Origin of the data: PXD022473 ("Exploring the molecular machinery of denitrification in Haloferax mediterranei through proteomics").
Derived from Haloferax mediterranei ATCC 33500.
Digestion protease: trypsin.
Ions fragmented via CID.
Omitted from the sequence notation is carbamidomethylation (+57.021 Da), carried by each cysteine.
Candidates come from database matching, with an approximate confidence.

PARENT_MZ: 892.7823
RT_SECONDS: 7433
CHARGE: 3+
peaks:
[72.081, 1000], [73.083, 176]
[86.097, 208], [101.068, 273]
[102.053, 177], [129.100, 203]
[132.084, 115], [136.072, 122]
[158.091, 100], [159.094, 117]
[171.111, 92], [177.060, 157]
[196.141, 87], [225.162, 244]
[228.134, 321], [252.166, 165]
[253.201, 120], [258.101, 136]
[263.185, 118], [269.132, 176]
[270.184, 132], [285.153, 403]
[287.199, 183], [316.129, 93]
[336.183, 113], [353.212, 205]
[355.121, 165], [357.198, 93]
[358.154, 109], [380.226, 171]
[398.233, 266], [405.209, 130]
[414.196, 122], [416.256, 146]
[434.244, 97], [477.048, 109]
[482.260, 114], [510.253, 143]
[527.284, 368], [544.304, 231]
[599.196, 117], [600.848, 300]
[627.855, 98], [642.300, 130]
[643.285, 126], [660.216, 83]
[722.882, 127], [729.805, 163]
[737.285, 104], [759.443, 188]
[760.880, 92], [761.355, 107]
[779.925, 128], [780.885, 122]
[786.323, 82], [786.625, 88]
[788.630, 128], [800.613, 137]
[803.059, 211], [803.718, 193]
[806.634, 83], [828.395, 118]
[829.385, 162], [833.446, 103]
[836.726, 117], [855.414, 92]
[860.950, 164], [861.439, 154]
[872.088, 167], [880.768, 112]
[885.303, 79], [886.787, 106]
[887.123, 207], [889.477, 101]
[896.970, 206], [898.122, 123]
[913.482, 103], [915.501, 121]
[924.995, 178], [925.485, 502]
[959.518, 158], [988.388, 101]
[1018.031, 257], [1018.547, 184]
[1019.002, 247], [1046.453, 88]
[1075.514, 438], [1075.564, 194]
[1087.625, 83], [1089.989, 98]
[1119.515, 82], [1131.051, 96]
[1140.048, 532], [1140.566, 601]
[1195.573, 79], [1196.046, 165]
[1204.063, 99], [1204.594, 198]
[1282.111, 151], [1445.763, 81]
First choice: IGVQEDWGAYIEDLKAEITEQLR, probability 99%
Modifications: none; Matched intensity: 37%; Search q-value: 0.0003; Protein: A-type ATP synthase subunit A (atpA, I3R1D1); Position in protein: 561-583; Organism: Haloferax mediterranei; Order not shown by the fragments: I1-G2, G8-A9, E12-D13, A16-E17, I18-E20, Q21-R23
Labelled peaks: imm. V = 72.081, y19²⁺ = 1140.048, b5 = 527.284, y10²⁺ = 600.848, b4 = 398.233, y17²⁺ = 1018.031, y9²⁺ = 544.304, y20³⁺ = 803.059, imm. L/I = 86.097, precursor-NH3³⁺ = 887.123, y6 = 759.443, y16²⁺ = 924.995, imm. V iso1 = 73.083, y6²⁺ = 380.226, y14²⁺ = 860.950, y8 = 959.518, y3 = 416.256, b5-NH3 = 510.253, b3 = 270.184, b6 = 642.300, y12²⁺ = 722.882, internal GVQE = 414.196, b7 = 828.395, imm. W = 159.094, precursor-H2O³⁺ = 886.787, y1-NH3 = 158.091, b20²⁺ = 1131.051, b2 = 171.111, y9 = 1087.625, b10 = 1119.515, y20-NH3²⁺ = 1195.573